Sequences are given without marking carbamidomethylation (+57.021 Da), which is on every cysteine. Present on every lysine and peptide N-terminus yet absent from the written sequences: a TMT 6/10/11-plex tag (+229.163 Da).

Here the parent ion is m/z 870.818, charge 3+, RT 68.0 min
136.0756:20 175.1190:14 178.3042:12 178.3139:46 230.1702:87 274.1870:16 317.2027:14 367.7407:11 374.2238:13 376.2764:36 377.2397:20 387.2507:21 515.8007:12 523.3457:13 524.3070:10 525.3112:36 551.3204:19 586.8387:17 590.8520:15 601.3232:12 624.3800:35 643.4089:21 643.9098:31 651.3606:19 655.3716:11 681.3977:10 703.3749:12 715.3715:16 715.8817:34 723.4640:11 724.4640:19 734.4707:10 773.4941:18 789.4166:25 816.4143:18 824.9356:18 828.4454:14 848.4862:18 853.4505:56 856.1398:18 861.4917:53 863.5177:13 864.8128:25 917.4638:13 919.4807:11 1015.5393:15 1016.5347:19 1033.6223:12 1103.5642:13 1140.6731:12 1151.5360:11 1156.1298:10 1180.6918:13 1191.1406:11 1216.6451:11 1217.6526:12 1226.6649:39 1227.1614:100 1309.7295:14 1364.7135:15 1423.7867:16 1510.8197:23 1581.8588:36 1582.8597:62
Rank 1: AKDEQAAEEFAVETTKR
How sure: 0.99
Chemical formula: C105[13C]12H191N26[15N]3O37
Precursor neutral mass: 2609.432 Da
Order taken from the database: A1-D3, E4-Q5, T14-K16
Explained peaks:
136.0756 20 unknown
175.1190 14 y(1)
178.3042 12 unknown
178.3139 46 unknown
230.1702 87 tag ion
274.1870 16 unknown
317.2027 14 unknown
367.7407 11 y(4)²⁺
374.2238 13 unknown
376.2764 36 unknown
377.2397 20 unknown
387.2507 21 b(3)²⁺
515.8007 12 b(5)²⁺
523.3457 13 unknown
524.3070 10 unknown
525.3112 36 unknown
551.3204 19 b(6)²⁺
586.8387 17 b(7)²⁺
590.8520 15 y(8)²⁺
601.3232 12 unknown
624.3800 35 unknown
643.4089 21 unknown
643.9098 31 unknown
651.3606 19 b(8)²⁺
655.3716 11 y(9)²⁺
681.3977 10 unknown
703.3749 12 unknown
715.3715 16 unknown
715.8817 34 b(9)²⁺
723.4640 11 unknown
724.4640 19 unknown
734.4707 10 y(4)
773.4941 18 b(3)
789.4166 25 b(10)²⁺
816.4143 18 b(11)-NH3²⁺
824.9356 18 b(11)²⁺
828.4454 14 unknown
848.4862 18 unknown
853.4505 56 unknown
856.1398 18 unknown
861.4917 53 unknown
863.5177 13 y(5)
864.8128 25 parent-H2O³⁺
917.4638 13 unknown
919.4807 11 y(14)²⁺
1015.5393 15 unknown
1016.5347 19 unknown
1033.6223 12 y(7)
1103.5642 13 unknown
1140.6731 12 unknown
1151.5360 11 unknown
1156.1298 10 unknown
1180.6918 13 y(8)
1191.1406 11 unknown
1216.6451 11 unknown
1217.6526 12 unknown
1226.6649 39 unknown
1227.1614 100 unknown
1309.7295 14 y(9)
1364.7135 15 unknown
1423.7867 16 unknown
1510.8197 23 unknown
1581.8588 36 unknown
1582.8597 62 unknown

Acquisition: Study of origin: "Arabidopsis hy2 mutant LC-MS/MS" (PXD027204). Source species: Arabidopsis thaliana. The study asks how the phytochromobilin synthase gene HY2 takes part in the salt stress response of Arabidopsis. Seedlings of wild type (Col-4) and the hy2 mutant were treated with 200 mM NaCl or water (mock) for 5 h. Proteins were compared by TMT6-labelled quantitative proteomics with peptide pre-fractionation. Conditions of this sample: strain: Col-4; material: seedlings; genotype: wild type; medium: half-strength Murashige and Skoog, 1% sucrose, agar; fraction: 5. The proteins underwent trypsin digestion. Spectra were recorded on Orbitrap Fusion Lumos using HCD fragmentation.